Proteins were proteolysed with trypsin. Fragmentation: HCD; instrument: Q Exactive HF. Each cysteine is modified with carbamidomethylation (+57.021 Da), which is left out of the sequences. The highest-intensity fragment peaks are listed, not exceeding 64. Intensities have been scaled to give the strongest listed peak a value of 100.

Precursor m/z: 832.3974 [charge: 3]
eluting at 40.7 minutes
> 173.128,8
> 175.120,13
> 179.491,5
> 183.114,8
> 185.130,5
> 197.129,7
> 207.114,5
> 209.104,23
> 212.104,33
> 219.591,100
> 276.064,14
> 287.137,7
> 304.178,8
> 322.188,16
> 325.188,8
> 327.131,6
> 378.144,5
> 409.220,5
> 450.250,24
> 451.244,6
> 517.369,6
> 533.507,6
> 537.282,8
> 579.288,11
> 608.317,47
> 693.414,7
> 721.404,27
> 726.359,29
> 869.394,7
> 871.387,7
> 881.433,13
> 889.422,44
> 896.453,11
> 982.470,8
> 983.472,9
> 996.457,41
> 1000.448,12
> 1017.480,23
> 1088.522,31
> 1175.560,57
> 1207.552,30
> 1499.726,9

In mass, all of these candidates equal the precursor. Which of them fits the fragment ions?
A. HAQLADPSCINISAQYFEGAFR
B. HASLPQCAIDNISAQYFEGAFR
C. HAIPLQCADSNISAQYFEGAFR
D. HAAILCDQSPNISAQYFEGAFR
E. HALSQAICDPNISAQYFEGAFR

Answer: E, HALSQAICDPNISAQYFEGAFR. Matched b and y ions: 11 for A, 12 for B, 11 for C, 13 for D and 18 for E.

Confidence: near certain
Fragment annotation:
- y1, 175.120
- internal-AL, 185.130
- b2, 209.104
- internal-PN, 212.104
- internal-CD, 276.064
- internal-SQA, 287.137
- b3-H2O, 304.178
- b3, 322.188
- internal-PNI, 325.188
- internal-DPN, 327.131
- b4, 409.220
- y4, 450.250
- b5, 537.282
- y5, 579.288
- b6, 608.317
- b7, 721.404
- y6, 726.359
- b8, 881.433
- y7, 889.422
- b9, 996.457
- y8-NH3, 1000.448
- y8, 1017.480
- y9, 1088.522
- y10, 1175.560
- b11, 1207.552
- y13, 1499.726